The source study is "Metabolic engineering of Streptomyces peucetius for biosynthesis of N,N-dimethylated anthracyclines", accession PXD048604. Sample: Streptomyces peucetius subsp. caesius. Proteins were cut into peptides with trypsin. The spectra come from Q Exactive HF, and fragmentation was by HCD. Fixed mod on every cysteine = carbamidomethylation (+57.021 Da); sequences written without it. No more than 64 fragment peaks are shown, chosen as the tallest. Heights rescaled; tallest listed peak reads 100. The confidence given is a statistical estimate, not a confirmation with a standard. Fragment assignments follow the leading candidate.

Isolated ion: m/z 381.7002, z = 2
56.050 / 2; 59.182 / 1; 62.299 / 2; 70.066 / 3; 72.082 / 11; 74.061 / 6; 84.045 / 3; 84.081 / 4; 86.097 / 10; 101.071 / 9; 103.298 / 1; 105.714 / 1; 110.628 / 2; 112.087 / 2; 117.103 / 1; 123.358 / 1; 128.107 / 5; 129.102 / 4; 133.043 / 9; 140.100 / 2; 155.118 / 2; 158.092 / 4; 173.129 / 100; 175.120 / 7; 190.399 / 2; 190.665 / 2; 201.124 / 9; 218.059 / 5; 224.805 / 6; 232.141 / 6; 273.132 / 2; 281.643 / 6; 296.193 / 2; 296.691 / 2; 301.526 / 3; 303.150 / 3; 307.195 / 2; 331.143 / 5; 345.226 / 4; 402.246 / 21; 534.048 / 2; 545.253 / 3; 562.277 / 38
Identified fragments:
- Imm-V, 72.082
- a1, 74.061
- Imm-L/I, 86.097
- Imm-R-NH3, 112.087
- Imm-C(cam), 133.043
- y1-NH3, 158.092
- a2, 173.129
- y1, 175.120
- b2, 201.124
- int(CG), 218.059
- y2, 232.141
- y5-NH3^2+, 273.132
- y5^2+, 281.643
- int(CGI), 331.143
- y3, 345.226
- y4, 402.246
- y5-NH3, 545.253
- y5, 562.277
First choice: TVCGIGR [0.98]
Chemical formula: C30H55N11O10S
Calculated mass: 761.3854 Da
Intensity explained: 79%
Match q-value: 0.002
Species: Streptomyces peucetius
Observed mass: 761.386 Da
Order taken from the database: T1-V2